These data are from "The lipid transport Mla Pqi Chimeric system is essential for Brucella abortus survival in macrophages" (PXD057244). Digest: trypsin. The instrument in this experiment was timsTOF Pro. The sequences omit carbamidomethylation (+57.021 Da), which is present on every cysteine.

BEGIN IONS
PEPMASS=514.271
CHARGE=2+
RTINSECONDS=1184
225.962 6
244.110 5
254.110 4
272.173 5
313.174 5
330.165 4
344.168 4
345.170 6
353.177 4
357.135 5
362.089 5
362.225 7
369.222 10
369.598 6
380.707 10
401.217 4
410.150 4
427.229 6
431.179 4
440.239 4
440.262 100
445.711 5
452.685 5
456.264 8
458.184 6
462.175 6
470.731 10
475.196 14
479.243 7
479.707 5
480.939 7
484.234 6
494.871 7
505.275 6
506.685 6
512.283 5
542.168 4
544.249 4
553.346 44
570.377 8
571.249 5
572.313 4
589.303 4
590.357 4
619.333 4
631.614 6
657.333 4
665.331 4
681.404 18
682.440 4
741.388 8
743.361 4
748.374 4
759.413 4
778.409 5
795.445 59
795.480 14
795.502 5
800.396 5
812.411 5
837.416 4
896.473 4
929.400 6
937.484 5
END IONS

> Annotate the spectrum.
y(2) +PR 272.173
y(4) +PA 440.262
y(5) +I 553.346
y(6) +Q 681.404
y(7) +N 795.445
b(4) 475.196
b(5)-NH3 571.249

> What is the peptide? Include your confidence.
TMNQIPAPR
Certainty: 0.99
Not ruled out: none in contention

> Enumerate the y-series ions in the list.
y2, y4, y5, y6 and y7.